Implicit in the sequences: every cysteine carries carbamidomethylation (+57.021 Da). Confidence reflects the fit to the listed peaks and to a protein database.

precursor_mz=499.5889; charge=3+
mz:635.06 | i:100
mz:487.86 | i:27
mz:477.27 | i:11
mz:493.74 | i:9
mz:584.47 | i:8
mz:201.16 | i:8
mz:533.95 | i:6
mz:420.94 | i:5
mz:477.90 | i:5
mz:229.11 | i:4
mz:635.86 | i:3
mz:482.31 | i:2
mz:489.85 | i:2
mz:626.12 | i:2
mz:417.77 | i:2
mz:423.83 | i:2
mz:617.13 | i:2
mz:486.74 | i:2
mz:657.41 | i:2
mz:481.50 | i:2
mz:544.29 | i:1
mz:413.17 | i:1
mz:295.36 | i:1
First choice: DITTLLNHPEGMR (firm, 99%)
Share of listed intensity explained: 74%
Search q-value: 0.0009
Source protein: Adenine phosphoribosyltransferase (apt, B1XL39)
Position in protein: 22-34
Order taken from the database: D1-I2, N7-R13
Explained peaks: 420.94 = y_7(2+), 477.27 = y_8(2+), 533.95 = y_9(2+), 584.47 = y_10(2+), 635.06 = y_11(2+), 229.11 = b_2, 657.41 = b_6, 201.16 = a_2, 493.74 = precursor-H2O(3+)

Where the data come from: The study covers Synechococcus sp. and Picosynechococcus sp. PCC 7002. Sample conditions: strain: PCC 7002; material: cells; medium: A+ medium, 37 °C, continuous light; treatment: biotin-phenol 2.5 mM 30 min then H2O2 10 mM 1 min (APEX2 labelling); extract: streptavidin enrichment of biotinylated proteins, on-bead trypsin digest. Proteolytic enzyme: trypsin. Acquisition instrument: Q Exactive HF-X. Low-resolution MS/MS; allow 0.5 m/z on fragment masses.